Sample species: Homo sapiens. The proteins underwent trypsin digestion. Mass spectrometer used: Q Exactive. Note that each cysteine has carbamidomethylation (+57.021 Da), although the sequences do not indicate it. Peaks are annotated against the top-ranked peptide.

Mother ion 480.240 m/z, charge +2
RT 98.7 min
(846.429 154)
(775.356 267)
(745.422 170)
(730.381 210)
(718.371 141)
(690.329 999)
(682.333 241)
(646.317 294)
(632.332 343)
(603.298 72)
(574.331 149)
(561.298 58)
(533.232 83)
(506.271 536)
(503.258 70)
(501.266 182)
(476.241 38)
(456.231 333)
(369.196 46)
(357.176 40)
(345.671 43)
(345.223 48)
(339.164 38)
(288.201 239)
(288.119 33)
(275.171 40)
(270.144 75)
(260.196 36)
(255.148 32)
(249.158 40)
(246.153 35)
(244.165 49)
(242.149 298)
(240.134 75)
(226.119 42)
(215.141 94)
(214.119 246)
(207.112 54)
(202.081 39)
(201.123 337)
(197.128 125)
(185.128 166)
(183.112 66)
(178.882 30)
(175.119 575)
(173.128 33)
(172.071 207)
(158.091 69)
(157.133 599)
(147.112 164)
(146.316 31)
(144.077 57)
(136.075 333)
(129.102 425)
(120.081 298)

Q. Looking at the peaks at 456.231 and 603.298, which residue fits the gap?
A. Between the peaks lies a gap of 147.067, matching phenylalanine (F), for which the residue mass is 147.068.

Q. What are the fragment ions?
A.
175.119: y(1)
369.196: y(3)
456.231: y(4)
603.298: y(5)
690.329: y(6)
345.671: y(6)++
846.429: y(8)
270.144: b(3)
357.176: b(4)
158.091: y(1)-NH3
339.164: b(4)-H2O
242.149: a(3)
120.081: F immonium

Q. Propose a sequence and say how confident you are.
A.
#1 (ac)-AGVSFSGHR: 0.99

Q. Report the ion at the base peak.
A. The peak at m/z 690.329 belongs to y(6), i.e. the last 6 residues (SFSGHR), charge 1+.